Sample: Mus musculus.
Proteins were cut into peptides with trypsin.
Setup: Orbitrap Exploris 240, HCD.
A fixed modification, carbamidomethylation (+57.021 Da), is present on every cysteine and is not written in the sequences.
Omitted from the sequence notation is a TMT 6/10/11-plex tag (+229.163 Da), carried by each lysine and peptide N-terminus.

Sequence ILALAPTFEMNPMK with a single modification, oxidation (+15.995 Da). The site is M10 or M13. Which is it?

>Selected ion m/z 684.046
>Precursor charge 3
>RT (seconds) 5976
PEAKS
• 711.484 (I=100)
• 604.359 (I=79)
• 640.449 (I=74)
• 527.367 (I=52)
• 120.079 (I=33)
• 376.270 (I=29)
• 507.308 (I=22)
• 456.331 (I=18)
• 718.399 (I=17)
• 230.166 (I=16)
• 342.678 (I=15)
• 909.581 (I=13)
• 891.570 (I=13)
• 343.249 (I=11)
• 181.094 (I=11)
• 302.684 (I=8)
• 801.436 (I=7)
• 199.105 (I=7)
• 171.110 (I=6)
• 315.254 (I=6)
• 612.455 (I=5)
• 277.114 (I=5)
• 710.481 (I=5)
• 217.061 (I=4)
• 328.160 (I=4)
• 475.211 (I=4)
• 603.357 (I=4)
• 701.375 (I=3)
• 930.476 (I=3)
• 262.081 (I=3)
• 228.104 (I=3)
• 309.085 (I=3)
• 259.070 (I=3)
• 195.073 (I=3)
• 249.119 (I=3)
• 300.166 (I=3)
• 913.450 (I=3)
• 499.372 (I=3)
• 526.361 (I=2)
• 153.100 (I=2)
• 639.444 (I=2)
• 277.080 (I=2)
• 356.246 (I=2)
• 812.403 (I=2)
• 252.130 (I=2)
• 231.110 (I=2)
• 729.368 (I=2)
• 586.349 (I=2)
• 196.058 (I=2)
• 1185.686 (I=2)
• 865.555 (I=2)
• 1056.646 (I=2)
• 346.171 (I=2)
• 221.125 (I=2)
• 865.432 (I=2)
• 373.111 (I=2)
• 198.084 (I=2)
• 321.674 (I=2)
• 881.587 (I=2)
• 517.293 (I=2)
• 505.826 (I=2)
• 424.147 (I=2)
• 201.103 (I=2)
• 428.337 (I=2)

Supporting ion data: y2 at 507.308, y3 at 604.359 and y4 at 718.399. Fit: M10, not M13. The residue carrying it is M10: ILALAPTFEM[Oxidation]NPMK.

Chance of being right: 99%
Fragment assignments: 711.484 is b5; 604.359 is y3; 640.449 is b4; 527.367 is b3; 120.079 is F immonium; 376.270 is y1; 507.308 is y2; 456.331 is b2; 718.399 is y4; 230.166 is tag ion; 909.581 is b7; 891.570 is b7-H2O; 343.249 is b1; 181.094 is PT-H2O internal; 302.684 is y3++; 801.436 is y5-CH4SO; 199.105 is PT internal; 171.110 is PT-CO internal; 315.254 is a1; 612.455 is a4; 277.114 is FE internal; 328.160 is PTF-H2O internal; 475.211 is PTFE internal; 701.375 is y4-NH3; 930.476 is y6-CH4SO; 262.081 is M[Oxidation]N internal; 259.070 is EM[Oxidation]-H2O internal; 249.119 is TF internal; 499.372 is a3; 277.080 is EM[Oxidation] internal; 231.110 is TF-H2O internal; 586.349 is y3-H2O; 1185.686 is b9; 1056.646 is b8; 346.171 is PTF internal; 221.125 is TF-CO internal; 865.432 is y5; 881.587 is a7; 424.147 is FEM[Oxidation] internal; 428.337 is a2